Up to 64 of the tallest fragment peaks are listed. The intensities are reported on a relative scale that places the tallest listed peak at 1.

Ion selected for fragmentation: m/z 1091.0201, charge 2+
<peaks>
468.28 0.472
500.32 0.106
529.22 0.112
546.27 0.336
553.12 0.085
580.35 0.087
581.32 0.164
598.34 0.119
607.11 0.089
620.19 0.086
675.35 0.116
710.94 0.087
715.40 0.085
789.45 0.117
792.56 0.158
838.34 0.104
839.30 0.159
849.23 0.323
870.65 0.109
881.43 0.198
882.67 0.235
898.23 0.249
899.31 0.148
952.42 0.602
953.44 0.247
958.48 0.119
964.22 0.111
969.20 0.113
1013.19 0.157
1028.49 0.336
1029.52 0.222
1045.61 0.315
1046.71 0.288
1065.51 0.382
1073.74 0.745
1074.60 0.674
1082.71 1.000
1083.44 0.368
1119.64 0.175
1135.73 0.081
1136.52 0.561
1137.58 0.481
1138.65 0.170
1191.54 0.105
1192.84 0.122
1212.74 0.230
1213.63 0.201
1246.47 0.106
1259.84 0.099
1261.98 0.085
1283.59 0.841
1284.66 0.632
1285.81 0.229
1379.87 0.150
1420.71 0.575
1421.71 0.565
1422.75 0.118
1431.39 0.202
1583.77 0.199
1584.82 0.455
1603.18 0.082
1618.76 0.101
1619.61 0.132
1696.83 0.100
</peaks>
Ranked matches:
- QALD(cam)LYHFALNYENEAGR: leaning
Fragment annotation:
mz,ion
468.28,b4-NH3
529.22,y5-NH3
546.27,y5
580.35,b5-H2O
581.32,b5-NH3
598.34,b5
675.35,y6
710.94,y12++
792.56,y13++
838.34,y7
849.23,y14++
881.43,b7-NH3
952.42,y8
953.44,y8 iso1
1028.49,b8-NH3
1029.52,b8-NH3 iso1
1045.61,b8
1065.51,y9
1136.52,y10
1137.58,y10 iso1
1283.59,y11
1284.66,y11 iso1
1420.71,y12
1421.71,y12 iso1
1583.77,y13
1618.76,b13-NH3
1696.83,y14

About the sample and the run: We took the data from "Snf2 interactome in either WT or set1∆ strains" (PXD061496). The analysed material came from Saccharomyces cerevisiae. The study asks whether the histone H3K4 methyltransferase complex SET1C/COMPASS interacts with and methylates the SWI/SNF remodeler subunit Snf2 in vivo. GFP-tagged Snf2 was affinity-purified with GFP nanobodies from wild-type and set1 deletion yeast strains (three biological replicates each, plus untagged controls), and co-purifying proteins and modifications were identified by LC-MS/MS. Protease for the digest: trypsin. Instrument | Orbitrap Fusion. Fragment masses are of low resolution, good to about 0.5 m/z.